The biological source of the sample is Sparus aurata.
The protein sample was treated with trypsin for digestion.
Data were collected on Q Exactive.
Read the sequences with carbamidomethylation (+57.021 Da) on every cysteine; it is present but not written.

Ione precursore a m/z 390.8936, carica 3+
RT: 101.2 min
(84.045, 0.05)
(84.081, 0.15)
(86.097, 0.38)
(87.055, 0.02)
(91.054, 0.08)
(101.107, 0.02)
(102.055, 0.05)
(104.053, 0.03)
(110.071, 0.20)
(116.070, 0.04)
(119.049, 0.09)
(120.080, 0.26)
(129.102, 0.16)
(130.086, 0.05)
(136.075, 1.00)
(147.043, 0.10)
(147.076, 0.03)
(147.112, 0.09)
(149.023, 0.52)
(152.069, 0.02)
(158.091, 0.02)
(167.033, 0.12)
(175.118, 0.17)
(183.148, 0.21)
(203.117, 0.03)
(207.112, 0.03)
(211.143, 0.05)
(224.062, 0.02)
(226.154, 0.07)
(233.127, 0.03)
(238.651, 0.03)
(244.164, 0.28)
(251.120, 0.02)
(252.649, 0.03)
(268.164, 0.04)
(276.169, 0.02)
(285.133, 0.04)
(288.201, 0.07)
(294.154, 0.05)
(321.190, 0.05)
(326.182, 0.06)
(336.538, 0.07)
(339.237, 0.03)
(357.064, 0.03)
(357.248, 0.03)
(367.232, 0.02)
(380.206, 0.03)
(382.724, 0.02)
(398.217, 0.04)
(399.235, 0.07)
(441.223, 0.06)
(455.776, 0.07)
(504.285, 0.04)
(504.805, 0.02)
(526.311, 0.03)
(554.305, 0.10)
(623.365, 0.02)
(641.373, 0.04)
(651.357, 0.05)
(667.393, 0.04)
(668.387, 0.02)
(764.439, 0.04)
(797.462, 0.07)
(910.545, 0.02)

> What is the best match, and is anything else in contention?
1. YPLGVHFLPK (confident, 99%)

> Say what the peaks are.
y1+ 147.11; y2+ 244.16; y3+ 357.25; y5+ 641.37; y5++ 321.19; y7+ 797.46; y7++ 399.24; y8+ 910.55; y8++ 455.78; y9+++ 336.54; y1-H2O+ 129.10; y1-NH3+ 130.09; y2-H2O+ 226.15; y3-H2O+ 339.24; a2+ 233.13; int PL-CO 183.15; int PL 211.14; int PLG 268.16; int HF 285.13; int GVH 294.15; int PLGV 367.23; int HFL 398.22; int GVHF 441.22; int PLGVHF 651.36; imm. K-NH3 84.08; imm. L/I 86.10; imm. K 101.11; imm. H 110.07; imm. F 120.08; imm. Y 136.08